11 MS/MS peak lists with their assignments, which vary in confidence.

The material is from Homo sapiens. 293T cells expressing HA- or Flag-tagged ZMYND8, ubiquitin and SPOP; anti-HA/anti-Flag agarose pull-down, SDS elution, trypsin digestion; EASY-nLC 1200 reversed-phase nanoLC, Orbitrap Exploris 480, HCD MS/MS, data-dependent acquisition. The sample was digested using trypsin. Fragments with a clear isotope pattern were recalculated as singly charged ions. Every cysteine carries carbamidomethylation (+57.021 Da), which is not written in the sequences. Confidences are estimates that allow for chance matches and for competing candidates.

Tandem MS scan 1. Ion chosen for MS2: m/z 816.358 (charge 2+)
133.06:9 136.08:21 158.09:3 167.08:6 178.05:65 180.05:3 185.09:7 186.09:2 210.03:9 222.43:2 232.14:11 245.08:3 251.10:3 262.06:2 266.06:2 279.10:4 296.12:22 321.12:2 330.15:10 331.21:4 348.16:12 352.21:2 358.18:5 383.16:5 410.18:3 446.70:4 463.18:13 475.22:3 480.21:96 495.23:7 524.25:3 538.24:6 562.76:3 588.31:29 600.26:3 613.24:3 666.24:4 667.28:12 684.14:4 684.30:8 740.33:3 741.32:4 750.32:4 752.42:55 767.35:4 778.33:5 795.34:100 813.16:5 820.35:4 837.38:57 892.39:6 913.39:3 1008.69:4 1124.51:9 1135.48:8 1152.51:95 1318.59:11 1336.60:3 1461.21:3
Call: AGGSHQEQPPYPSYN
Estimated probability: 0.99
Identified fragments: y1 +N at 133.06, y2 +Y at 296.12, y3 +S at 383.16, y4 +P at 480.21, y6 +PY at 740.33, y7 +P at 837.38, b5 at 410.18, b6 +Q at 538.24, b7 +E at 667.28, b8 +Q at 795.34, b9 +P at 892.39, b9^2 at 446.70, b10^2 +P at 495.23, b11 +Y at 1152.51, b13 +PS at 1336.60, b14^2 +Y at 750.32, y2-NH3 at 279.10, y4-NH3 at 463.18, y7-NH3 at 820.35, b11-NH3 at 1135.48, b13-H2O at 1318.59, b14-H2O^2 at 741.32, a3 at 158.09, a11 at 1124.51, internal PS-H2O at 167.08, internal PS at 185.09, internal SY at 251.10, internal YPS-H2O at 330.15, internal YPS at 348.16, internal PPY at 358.18, immonium Y at 136.08

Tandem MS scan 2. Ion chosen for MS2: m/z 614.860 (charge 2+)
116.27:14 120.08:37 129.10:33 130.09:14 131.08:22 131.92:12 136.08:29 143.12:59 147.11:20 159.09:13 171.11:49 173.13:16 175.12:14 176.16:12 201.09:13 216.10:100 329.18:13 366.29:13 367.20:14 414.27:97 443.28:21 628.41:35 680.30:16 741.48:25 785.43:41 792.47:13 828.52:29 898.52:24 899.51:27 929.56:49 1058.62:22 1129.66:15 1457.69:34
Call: VAETSLTIPGIK
Estimated probability: 0.99
Identified fragments: y1 +K at 147.11, y4 +PGI at 414.27, y6 +TI at 628.41, y7 +L at 741.48, y8 +S at 828.52, y9 +T at 929.56, y10 +E at 1058.62, y11 +A at 1129.66, b2 +VA at 171.11, y1-H2O at 129.10, y1-NH3 at 130.09, a2 at 143.12, internal AE at 201.09

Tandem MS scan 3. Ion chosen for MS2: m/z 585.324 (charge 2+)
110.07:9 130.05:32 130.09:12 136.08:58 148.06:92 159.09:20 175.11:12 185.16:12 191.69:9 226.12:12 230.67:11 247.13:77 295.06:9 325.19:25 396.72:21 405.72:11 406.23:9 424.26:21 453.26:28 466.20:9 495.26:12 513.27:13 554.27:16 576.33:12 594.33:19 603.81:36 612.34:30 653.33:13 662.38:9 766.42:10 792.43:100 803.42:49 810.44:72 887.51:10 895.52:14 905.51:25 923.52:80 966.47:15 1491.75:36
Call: VPQVSTPTLVE
Estimated probability: 0.98
Identified fragments: y1 +E at 148.06, y2 +V at 247.13, b3 +VPQ at 325.19, b4 +V at 424.26, b6 +ST at 612.34, b8 +PT at 810.44, b9 +L at 923.52, y1-H2O at 130.05, b6-H2O at 594.33, b8-H2O at 792.43, b9-H2O at 905.51, a9 at 895.52, parent-H2O^2 at 576.33, internal PQ at 226.12, internal PQVST at 513.27

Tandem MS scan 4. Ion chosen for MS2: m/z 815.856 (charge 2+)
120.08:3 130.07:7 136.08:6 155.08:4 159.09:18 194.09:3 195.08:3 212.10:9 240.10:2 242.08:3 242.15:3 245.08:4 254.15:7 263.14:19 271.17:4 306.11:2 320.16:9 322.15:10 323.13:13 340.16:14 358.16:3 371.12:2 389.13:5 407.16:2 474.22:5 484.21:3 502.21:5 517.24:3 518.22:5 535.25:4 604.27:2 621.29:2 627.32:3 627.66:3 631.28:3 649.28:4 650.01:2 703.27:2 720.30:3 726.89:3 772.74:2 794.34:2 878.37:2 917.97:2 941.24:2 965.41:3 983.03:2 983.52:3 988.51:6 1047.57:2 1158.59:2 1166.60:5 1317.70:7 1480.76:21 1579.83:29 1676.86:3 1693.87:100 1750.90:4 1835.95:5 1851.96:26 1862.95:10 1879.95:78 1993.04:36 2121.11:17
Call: GSDELFSTCVTNGPF
Estimated probability: 0.90
Identified fragments: y2 +PF at 263.14, y3 +G at 320.16, y5 +TN at 535.25, y7 +CV at 794.34, b4 at 389.13, b5 +L at 502.21, b6 +F at 649.28, y5-H2O at 517.24, y5-NH3 at 518.22, y8-NH3 at 878.37, y9-NH3 at 965.41, b3-H2O at 242.08, b4-H2O at 371.12, b5-H2O at 484.21, a5 at 474.22, immonium F at 120.08

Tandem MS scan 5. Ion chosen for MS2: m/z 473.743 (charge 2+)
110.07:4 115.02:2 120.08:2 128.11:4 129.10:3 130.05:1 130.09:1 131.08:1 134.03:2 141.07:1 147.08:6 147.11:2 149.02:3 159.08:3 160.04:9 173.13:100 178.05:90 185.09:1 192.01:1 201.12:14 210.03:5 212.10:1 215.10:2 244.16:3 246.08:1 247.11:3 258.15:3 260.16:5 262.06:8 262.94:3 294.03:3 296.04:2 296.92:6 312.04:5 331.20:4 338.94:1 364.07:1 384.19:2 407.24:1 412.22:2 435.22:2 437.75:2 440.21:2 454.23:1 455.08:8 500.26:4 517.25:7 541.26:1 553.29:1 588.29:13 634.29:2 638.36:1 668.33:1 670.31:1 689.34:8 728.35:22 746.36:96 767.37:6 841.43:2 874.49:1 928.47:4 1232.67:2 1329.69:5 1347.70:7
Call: SIGTANRPM
Estimated probability: 0.99
Identified fragments: y2 +PM at 247.11, y4 +NR at 517.25, y5 +A at 588.29, y6 +T at 689.34, y7 +G at 746.36, b2 +SI at 201.12, b3 +G at 258.15, y7-H2O at 728.35, y8-H2O at 841.43, b5-H2O at 412.22, a2 at 173.13, internal GT-CO at 131.08, internal GT-H2O at 141.07, internal GT at 159.08

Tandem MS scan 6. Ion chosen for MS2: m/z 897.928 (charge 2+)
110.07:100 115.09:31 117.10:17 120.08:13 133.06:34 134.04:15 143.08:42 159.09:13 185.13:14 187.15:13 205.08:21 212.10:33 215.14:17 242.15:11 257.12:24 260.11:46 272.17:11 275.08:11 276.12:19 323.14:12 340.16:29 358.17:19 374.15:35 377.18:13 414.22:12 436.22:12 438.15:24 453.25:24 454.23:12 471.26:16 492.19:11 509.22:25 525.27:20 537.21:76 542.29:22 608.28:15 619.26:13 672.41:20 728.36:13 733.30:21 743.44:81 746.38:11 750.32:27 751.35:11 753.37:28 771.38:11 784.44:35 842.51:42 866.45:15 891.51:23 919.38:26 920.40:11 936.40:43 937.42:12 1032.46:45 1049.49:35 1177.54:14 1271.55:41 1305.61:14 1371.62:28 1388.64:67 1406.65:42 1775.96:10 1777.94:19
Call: VCNYVNWIQQTIAAN(+0.98)
Estimated probability: 0.99
Identified fragments: y1 +N(+0.98) at 134.04, y2 +A at 205.08, y3 +A at 276.12, y7 at 746.38, b2 +VC at 260.11, b3 +N at 374.15, b4 +Y at 537.21, b6 +VN at 750.32, b7 +W at 936.40, b8 +I at 1049.49, b9 +Q at 1177.54, b10 +Q at 1305.61, b11 +T at 1406.65, y7-H2O at 728.36, b5-NH3 at 619.26, b6-NH3 at 733.30, b7-NH3 at 919.38, b8-NH3 at 1032.46, b11-H2O at 1388.64, a4 at 509.22, internal QQT-H2O at 340.16, internal QQT at 358.17, internal NYV at 377.18, internal CNY at 438.15, internal IQQT at 471.26, immonium W at 159.09

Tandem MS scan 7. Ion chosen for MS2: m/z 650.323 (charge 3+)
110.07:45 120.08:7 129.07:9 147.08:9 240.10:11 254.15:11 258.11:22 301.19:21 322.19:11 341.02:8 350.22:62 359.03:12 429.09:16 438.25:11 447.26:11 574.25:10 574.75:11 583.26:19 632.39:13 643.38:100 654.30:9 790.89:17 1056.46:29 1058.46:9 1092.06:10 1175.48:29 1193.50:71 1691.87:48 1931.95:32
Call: EQLAQAMFDHIPVGVGSK plus a sodium ion in place of a proton (+21.982 Da), site not determined
Estimated probability: 0.40
Identified fragments: y5 at 447.26, y7 +PV at 643.38, y7^2 at 322.19, y16 at 1691.87, b2 +EQ at 258.11, b10 at 1193.50, b2-H2O at 240.10, b10-H2O at 1175.48, internal PVG at 254.15, immonium H at 110.07, immonium F at 120.08

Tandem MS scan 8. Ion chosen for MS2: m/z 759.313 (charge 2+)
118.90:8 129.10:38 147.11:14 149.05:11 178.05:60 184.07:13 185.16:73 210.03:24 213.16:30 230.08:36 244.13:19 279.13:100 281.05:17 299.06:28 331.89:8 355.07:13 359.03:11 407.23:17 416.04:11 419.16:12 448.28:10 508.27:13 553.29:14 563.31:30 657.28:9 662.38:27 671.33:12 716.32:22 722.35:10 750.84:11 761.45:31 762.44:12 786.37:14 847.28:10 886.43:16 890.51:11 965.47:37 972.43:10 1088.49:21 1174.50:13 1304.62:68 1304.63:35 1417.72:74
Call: NDNDSWDYTKPY
Estimated probability: 0.99
Identified fragments: y2 +PY at 279.13, y3 +K at 407.23, y4 +T at 508.27, y5 +Y at 671.33, y6 +D at 786.37, y7 +W at 972.43, y9 +DS at 1174.50, b2 +ND at 230.08, b7 at 847.28

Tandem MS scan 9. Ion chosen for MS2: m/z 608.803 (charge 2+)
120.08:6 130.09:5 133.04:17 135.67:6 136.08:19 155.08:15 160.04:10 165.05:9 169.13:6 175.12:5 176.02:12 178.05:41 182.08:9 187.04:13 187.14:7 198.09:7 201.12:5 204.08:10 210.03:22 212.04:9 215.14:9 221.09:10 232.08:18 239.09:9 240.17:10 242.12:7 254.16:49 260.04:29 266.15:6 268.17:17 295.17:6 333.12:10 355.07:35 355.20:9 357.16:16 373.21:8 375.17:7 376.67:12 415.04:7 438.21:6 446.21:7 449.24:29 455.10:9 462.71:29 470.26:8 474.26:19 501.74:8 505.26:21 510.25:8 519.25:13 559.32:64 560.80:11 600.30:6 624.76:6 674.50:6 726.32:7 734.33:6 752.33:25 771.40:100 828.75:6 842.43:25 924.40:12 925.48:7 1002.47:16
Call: LTCAPDPSTVR
Estimated probability: 0.98
Identified fragments: y1 +R at 175.12, y5 at 559.32, y7 +PD at 771.40, y9 +CA at 1002.47, y9^2 at 501.74, b2 +LT at 215.14, b3 +C at 375.17, b4 +A at 446.21, b3-H2O at 357.16, a2 at 187.14, internal TCA at 333.12, immonium C(cam) at 133.04

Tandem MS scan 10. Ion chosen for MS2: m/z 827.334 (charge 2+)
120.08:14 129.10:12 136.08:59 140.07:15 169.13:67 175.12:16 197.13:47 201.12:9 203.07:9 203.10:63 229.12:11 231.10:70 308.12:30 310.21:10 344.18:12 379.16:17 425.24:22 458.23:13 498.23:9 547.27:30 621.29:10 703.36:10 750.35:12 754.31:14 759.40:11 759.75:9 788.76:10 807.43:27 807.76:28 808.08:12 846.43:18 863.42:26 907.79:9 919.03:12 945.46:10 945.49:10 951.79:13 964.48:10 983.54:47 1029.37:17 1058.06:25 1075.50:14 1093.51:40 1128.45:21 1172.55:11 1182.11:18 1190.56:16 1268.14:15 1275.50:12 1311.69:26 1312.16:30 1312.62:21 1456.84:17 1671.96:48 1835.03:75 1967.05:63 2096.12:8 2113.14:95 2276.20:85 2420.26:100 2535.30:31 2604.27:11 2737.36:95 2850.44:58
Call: SGYAFVDCPDEHWA
Estimated probability: 0.85
Identified fragments: y6 at 754.31, y8 +DC at 1029.37, y9 +V at 1128.45, y10 +F at 1275.50, b3 +SGY at 308.12, b4 +A at 379.16, immonium F at 120.08, immonium Y at 136.08

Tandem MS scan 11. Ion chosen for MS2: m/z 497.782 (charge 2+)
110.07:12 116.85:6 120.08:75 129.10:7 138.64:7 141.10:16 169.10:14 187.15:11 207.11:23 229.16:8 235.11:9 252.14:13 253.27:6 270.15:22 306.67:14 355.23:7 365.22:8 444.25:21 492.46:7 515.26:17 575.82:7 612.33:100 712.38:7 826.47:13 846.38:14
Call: APTIPAPAEK
Estimated probability: 0.80
Identified fragments: y4 at 444.25, y6 +PA at 612.33, y6^2 at 306.67, y8 +TI at 826.47, b2 +AP at 169.10, b3 +T at 270.15, y1-H2O at 129.10, b3-H2O at 252.14, b4-H2O at 365.22, a2 at 141.10